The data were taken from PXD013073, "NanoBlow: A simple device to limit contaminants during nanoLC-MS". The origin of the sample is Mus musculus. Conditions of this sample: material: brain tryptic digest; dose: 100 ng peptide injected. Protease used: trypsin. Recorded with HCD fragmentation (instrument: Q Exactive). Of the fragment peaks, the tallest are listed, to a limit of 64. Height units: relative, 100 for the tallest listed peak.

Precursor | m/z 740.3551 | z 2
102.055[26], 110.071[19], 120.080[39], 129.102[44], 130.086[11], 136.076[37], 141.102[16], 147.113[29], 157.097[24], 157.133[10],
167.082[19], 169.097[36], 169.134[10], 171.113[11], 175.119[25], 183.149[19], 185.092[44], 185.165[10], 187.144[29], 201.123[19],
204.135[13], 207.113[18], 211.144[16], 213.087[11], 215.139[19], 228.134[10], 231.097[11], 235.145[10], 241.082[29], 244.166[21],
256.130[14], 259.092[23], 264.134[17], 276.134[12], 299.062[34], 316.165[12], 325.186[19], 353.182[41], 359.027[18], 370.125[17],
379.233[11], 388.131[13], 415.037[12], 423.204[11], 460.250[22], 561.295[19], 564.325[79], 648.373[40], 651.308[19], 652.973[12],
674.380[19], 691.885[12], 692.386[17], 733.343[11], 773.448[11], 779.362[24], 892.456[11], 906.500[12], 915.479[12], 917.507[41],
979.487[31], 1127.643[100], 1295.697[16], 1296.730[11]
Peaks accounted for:
* 175.119 = y(1) +R
* 423.204 = y(3) +TM[Oxidation]
* 651.308 = y(5) +DI
* 779.362 = y(6) +Q
* 892.456 = y(7) +L
* 979.487 = y(8) +S
* 259.092 = b(2) +EE
* 388.131 = b(3) +E
* 241.082 = b(2)-18
* 370.125 = b(3)-18
* 102.055 = a(1)
* 231.097 = a(2)
Suggested sequence: EEELSLQDITM[Oxidation]R
Est. probability: 99%
Modifications: oxidation on M11
Elemental formula: C60H102N16O25S
Theoretical neutral mass: 1478.6923 Da
Mass error: +2.3 ppm
Explained intensity: 17%
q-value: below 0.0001
Species: Mus musculus
Observed mass: 1478.696 Da
Order taken from the database: D8-I9, T10-M11